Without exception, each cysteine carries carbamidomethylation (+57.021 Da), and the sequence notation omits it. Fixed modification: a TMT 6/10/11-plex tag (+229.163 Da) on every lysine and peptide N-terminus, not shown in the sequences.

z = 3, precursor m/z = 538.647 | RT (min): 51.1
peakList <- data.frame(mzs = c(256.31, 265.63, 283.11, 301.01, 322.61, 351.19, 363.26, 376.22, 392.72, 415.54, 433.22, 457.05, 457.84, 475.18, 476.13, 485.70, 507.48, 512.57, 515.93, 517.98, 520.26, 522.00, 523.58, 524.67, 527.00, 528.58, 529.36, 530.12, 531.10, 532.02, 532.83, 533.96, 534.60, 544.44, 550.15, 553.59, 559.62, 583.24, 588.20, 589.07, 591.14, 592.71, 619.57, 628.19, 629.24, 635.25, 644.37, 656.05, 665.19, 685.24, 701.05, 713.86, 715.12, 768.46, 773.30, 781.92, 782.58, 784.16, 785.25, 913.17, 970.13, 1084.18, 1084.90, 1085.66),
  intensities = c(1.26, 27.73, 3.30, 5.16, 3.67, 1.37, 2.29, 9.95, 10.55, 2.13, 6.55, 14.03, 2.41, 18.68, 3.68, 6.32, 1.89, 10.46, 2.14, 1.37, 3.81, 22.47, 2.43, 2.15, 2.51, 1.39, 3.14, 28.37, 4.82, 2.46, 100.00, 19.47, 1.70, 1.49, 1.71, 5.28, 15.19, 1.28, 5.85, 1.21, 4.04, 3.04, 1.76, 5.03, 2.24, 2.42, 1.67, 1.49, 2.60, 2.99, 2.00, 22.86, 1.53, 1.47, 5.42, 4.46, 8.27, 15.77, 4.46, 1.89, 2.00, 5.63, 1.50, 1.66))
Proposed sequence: GDIIGVEGNPGK (near certain, 99%)
Calculated monoisotopic mass: 1612.9190 Da
Cleavages seen: 8 of 11
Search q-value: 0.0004
Protein: Lysine--tRNA ligase (Kars1, Q99MN1)
Residues: 177-188
Taxon: Mus musculus
Observed mass: 1612.919 Da
Marked peaks: 532.83: p-H2O+++; 530.12: y3; 265.63: y3++; 784.16: b6; 457.05: b7++; 392.72: b6++; 376.22: y1; 433.22: y2; 628.19: b4; 531.10: y3 13C; 785.25: b6 13C; 591.14: b10++; 322.61: y4++; 685.24: b5; 629.24: b4 13C; 415.54: y6++

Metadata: The sample material stems from Mus musculus. For digestion, trypsin was used. Precursors were fragmented using CID. Expect fragment mass errors of up to 0.5 m/z.